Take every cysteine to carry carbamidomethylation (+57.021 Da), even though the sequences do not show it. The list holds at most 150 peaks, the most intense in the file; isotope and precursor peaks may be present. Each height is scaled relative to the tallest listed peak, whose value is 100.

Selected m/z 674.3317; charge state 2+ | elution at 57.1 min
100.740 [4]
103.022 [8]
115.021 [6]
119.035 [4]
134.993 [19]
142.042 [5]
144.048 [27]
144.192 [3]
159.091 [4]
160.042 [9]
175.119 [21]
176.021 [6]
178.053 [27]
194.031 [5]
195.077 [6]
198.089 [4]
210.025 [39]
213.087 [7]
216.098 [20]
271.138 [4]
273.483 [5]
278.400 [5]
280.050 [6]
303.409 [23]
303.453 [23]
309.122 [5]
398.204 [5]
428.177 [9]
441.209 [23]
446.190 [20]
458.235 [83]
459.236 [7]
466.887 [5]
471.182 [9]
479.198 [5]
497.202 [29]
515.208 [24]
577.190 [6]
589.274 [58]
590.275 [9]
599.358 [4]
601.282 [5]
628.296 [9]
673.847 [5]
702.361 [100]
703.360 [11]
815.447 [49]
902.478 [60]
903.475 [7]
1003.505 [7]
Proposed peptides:
1. [Acetyl]-STNTSIIMPGER, very high, 99%
Mods: acetylation on the N-terminus | Molecular formula: C55H94N16O21S | Monoisotopic mass: 1346.6500 Da | Error: -0.9 ppm | Explained intensity: 62% | Backbone bonds with an ion: 6 of 11 | Protein's organism: Drosophila virilis | Precursor neutral mass: 1346.649 Da | Residues whose order the peaks leave open: S1-T4, P9-E11
Identified fragments: 175.119: y1 | 198.089: int. TN-H2O | 213.087: b2-H2O | 216.098: int. TN | 428.177: b4-H2O | 441.209: y4-NH3 | 446.190: b4 | 458.235: y4 | 459.236: y4 M+1 | 515.208: b5-H2O | 589.274: y5 | 590.275: y5 M+1 | 628.296: b6-H2O | 702.361: y6 | 703.360: y6 M+1 | 815.447: y7 | 902.478: y8 | 903.475: y8 M+1

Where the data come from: Sample source (organism): Drosophila virilis. The sample: treatment: FLAG-only control pull-down; extract: anti-FLAG affinity purification, on-bead tryptic digest. Protease for the digest: trypsin. Acquisition details: instrument Q Exactive HF, fragmentation HCD.